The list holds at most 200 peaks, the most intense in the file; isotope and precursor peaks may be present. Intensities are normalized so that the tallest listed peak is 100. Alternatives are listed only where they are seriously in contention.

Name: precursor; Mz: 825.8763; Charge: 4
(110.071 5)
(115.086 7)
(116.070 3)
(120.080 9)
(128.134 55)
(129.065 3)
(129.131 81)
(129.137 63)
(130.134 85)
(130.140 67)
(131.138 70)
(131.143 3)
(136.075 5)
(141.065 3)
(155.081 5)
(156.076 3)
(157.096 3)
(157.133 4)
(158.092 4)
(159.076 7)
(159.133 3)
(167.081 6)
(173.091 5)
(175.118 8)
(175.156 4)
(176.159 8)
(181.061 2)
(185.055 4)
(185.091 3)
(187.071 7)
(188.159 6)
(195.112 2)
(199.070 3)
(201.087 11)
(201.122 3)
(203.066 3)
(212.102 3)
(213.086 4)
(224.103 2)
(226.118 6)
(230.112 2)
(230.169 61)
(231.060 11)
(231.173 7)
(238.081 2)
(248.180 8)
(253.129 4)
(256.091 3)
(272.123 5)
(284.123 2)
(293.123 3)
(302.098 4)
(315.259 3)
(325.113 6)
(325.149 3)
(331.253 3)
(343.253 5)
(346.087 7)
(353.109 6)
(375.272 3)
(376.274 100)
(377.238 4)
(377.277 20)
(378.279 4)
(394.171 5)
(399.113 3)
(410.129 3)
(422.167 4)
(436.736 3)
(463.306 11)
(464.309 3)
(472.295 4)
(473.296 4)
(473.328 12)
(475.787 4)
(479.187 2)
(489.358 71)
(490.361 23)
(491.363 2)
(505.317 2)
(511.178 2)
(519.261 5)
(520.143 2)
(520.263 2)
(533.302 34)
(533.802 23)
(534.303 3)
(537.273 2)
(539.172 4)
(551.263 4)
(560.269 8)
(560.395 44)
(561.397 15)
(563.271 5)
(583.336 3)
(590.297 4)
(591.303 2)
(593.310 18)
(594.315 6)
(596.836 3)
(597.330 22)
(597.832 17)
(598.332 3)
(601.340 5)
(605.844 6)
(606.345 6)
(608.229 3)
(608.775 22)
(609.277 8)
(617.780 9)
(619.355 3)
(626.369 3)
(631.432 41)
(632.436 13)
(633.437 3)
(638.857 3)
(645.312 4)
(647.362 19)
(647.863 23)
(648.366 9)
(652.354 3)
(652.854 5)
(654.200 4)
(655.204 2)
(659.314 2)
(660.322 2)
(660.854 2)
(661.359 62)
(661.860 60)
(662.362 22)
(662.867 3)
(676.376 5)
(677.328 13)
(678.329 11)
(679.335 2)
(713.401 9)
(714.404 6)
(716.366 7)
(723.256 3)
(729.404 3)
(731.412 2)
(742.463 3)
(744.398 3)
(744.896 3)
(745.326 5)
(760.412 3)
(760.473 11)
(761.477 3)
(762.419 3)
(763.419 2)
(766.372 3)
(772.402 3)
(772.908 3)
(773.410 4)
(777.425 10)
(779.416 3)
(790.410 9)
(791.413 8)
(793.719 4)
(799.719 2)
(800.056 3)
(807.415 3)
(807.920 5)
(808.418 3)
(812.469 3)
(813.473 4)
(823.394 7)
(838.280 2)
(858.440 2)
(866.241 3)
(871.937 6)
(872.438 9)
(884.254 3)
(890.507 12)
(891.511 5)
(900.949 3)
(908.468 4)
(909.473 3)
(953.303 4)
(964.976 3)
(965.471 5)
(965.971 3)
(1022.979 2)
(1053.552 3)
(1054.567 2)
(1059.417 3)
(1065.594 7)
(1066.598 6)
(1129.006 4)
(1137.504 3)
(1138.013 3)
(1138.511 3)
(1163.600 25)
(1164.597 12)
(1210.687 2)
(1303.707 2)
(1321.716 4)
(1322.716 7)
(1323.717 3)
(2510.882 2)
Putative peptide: [TMT6plex]-FTDK[TMT6plex]DQQPS[Phospho]GS[Phospho]EGEDDDAEAALK[TMT6plex]
Reliability: 0.99
Alternative assignments: none in contention
Mods: a TMT 6/10/11-plex tag on the N-terminus, a TMT 6/10/11-plex tag on K4, phosphorylation on S9, phosphorylation on S11 and a TMT 6/10/11-plex tag on K23
Elemental formula: C124[13C]12H215N30[15N]3O57P2
Bonds covered: 11 of 22
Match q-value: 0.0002
Protein match: THUMP domain-containing protein 1 (THUMPD1, Q9NXG2)
Protein positions: 78-100
Taxon: Homo sapiens
Peak assignments:
* 120.080 = imm F
* 128.134 = reporter ion
* 129.131 = reporter ion
* 129.137 = reporter ion
* 130.134 = reporter ion
* 130.140 = reporter ion
* 131.138 = reporter ion
* 131.143 = reporter ion
* 159.076 = internal EG-CO
* 173.091 = internal AE-CO
* 187.071 = internal EG
* 201.087 = internal AE
* 203.066 = internal DD-CO
* 226.118 = internal QP
* 230.169 = whole tag
* 231.060 = internal DD
* 231.173 = whole tag M+1
* 272.123 = internal AEA
* 302.098 = internal GED
* 346.087 = internal DDD
* 376.274 = y1
* 377.238 = b1
* 377.277 = y1 M+1
* 378.279 = y1 M+2
* 475.787 = b4²⁺
* 489.358 = y2
* 490.361 = y2 M+1
* 491.363 = y2 M+2
* 533.302 = b5²⁺
* 533.802 = b5²⁺ M+1
* 534.303 = b5²⁺ M+2
* 560.395 = y3
* 561.397 = y3 M+1
* 593.310 = b3
* 594.315 = b3 M+1
* 597.330 = b6²⁺
* 597.832 = b6²⁺ M+1
* 598.332 = b6²⁺ M+2
* 631.432 = y4
* 632.436 = y4 M+1
* 633.437 = y4 M+2
* 652.354 = b7-H2O²⁺
* 661.359 = b7²⁺
* 661.860 = b7²⁺ M+1
* 662.362 = b7²⁺ M+2
* 662.867 = b7²⁺ M+3
* 729.404 = internal K[TMT6plex]DQQ
* 742.463 = y5-H2O
* 744.398 = b9-H3PO4²⁺
* 744.896 = b9-H3PO4²⁺ M+1
* 760.473 = y5
* 761.477 = y5 M+1
* 772.908 = b10-H3PO4²⁺
* 773.410 = b10-H3PO4²⁺ M+1
* 1065.594 = b5
* 1066.598 = b5 M+1
* 1303.707 = b7-H2O
* 1321.716 = b7

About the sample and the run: Material from Homo sapiens was analysed. Sample conditions: strain: KKU-100; material: biliary tract cancer cells; extract: IMAC phosphopeptide enrichment. Peptides were produced with trypsin as the protease. The measurements were made on Q Exactive.